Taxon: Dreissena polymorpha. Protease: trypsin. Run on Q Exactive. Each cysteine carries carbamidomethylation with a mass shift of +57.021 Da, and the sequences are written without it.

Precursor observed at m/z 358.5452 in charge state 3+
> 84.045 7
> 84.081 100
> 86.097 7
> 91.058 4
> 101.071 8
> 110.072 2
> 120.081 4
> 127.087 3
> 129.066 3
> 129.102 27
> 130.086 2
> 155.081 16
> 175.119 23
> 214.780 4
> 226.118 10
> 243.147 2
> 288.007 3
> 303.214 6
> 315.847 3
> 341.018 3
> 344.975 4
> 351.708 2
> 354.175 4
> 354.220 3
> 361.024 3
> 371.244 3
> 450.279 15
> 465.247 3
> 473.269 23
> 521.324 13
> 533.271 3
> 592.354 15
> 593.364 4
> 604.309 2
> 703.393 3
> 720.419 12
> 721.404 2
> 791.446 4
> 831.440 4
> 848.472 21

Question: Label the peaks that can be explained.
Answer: [(175.12, "y1 +R"), (303.21, "y2 +K"), (450.28, "y3 +F"), (521.32, "y4 +A"), (592.35, "y5 +A"), (720.42, "y6 +Q"), (791.45, "y7 +A"), (848.47, "y8 +G"), (473.27, "y9++ +P"), (315.85, "y9+++"), (354.22, "b4"), (703.39, "y6-NH3"), (831.44, "y8-NH3"), (465.25, "b5-NH3"), (226.12, "int(PGA)"), (354.18, "int(PGAQ)"), (84.05, "Q-NH3 immonium"), (84.08, "K-NH3 immonium"), (101.07, "Q immonium"), (120.08, "F immonium")]

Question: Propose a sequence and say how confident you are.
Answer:
1. KPGAQAAFKR, probability 0.99